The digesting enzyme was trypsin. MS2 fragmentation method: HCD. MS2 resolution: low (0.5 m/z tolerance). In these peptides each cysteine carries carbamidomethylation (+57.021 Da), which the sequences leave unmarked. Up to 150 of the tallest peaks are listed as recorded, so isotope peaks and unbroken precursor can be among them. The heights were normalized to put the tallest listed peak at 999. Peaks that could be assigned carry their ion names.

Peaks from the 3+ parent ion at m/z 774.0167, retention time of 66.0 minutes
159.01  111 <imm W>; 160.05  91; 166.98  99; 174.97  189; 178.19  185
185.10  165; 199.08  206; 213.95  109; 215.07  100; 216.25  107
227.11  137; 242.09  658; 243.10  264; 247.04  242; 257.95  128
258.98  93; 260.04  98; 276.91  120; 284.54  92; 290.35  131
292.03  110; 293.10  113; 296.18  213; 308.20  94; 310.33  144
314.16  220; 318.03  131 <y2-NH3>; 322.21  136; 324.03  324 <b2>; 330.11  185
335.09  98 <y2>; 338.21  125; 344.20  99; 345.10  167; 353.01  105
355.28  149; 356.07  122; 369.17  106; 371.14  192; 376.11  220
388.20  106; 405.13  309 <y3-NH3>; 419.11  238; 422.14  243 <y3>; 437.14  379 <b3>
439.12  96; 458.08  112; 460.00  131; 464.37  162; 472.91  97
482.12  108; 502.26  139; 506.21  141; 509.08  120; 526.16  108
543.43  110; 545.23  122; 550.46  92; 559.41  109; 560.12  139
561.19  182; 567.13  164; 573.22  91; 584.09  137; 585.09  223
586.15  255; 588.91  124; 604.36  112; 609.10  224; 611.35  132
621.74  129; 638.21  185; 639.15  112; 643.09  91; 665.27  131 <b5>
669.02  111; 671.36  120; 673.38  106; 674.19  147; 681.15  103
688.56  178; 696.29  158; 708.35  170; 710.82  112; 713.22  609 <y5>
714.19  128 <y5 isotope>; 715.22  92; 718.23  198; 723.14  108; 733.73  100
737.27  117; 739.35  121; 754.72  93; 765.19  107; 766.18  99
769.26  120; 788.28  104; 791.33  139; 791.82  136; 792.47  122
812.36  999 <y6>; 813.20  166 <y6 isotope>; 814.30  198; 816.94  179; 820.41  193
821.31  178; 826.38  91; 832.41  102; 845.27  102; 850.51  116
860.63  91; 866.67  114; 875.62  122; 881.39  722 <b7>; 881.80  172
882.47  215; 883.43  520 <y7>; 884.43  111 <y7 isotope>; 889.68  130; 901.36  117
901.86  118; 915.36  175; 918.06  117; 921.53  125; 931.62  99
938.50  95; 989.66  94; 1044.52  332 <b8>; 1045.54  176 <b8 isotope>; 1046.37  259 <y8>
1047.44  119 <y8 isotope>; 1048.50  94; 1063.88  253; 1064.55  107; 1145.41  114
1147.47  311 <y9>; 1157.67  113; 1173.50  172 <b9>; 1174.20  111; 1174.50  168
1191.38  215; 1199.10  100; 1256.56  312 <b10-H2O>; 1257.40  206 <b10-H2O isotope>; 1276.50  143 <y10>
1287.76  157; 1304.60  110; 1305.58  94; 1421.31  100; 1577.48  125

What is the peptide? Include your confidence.
  HWIIDTDYETYAVQYSCR, very high

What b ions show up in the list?
b2, b3, b5, b7, b8 and b9.